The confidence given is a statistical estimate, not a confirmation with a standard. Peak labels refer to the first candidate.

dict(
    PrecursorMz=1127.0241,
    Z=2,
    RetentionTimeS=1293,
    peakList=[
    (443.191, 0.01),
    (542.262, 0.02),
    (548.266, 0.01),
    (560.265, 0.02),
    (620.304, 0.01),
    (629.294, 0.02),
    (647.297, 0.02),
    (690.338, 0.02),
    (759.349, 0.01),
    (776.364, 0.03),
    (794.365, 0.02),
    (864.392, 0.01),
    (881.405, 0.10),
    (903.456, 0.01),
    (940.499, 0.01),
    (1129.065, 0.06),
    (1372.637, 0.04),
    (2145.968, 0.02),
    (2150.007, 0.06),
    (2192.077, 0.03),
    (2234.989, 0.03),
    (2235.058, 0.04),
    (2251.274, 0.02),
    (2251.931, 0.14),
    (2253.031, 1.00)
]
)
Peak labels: 548.266 is y(5) | 690.338 is y(7) +AA | 903.456 is y(10) +AAA | 1372.637 is y(17) | 560.265 is b(7) | 647.297 is b(8) +S | 794.365 is b(9) +F | 881.405 is b(10) +S | 443.191 is b(6)-H2O | 542.262 is b(7)-H2O | 629.294 is b(8)-H2O | 776.364 is b(9)-H2O | 2253.031 is p
Sequence: GAASSSVSFSPGGGSGGAAAAAAAAC(cam)R - very likely
Mods: carbamidomethylation on C26
Formula: C90H145N31O35S
Mass error: +4.3 ppm
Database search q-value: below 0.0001
Measured neutral mass: 2252.034 Da

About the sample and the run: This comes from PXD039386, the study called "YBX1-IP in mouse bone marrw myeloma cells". The sample originates from Mus musculus. The sample: material: bone marrow myeloma cells; treatment: immunoprecipitation with anti-YBX1 antibody; extract: YBX1 immunoprecipitate, in-gel trypsin digest. Enzymatic digestion was performed using trypsin. The mass spectrometer used was Q Exactive HF, with CID as the fragmentation method.